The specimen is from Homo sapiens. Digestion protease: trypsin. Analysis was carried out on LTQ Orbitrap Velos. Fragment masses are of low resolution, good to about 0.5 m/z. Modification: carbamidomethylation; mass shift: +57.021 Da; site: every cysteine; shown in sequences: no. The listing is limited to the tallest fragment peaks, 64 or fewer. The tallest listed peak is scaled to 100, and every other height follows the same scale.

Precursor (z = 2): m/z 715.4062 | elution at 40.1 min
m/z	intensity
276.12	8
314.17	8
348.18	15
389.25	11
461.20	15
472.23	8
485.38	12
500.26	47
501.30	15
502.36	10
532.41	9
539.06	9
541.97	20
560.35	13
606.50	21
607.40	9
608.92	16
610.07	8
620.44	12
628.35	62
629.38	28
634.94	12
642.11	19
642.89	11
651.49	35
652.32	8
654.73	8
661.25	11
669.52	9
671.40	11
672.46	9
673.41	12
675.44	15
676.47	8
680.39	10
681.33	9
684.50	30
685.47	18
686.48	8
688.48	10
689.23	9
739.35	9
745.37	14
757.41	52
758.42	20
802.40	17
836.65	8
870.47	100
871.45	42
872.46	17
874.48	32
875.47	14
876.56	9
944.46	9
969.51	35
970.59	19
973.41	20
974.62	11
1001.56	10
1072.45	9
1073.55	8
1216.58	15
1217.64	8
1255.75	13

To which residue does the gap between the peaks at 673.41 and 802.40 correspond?
The match is glutamate (E): gap 128.99, residue mass 129.04.

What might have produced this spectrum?
FAELVLEKPLDR, confident

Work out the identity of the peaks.
y4 = 500.26; y5 +K = 628.35; y6 +E = 757.41; y7 +L = 870.47; y8 +V = 969.51; y8^2+ = 485.38; y9^2+ +L = 541.97; y10^2+ +E = 606.50; y11^2+ +A = 642.11; b3 +FAE = 348.18; b4 +L = 461.20; b5 +V = 560.35; b6 +L = 673.41; b7 +E = 802.40; b11 = 1255.75; y6-H2O = 739.35; y4 isotope = 501.30; y5 isotope = 629.38; y6 isotope = 758.42; y7 isotope = 871.45; y8 isotope = 970.59

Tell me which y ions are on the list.
y4, y5, y6, y7, y8, y9, y10 and y11.

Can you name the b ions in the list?
b3, b4, b5, b6, b7 and b11.

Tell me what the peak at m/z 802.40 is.
For m/z 802.40, the assignment is b7: the first 7 residues (FAELVLE), charge 1+.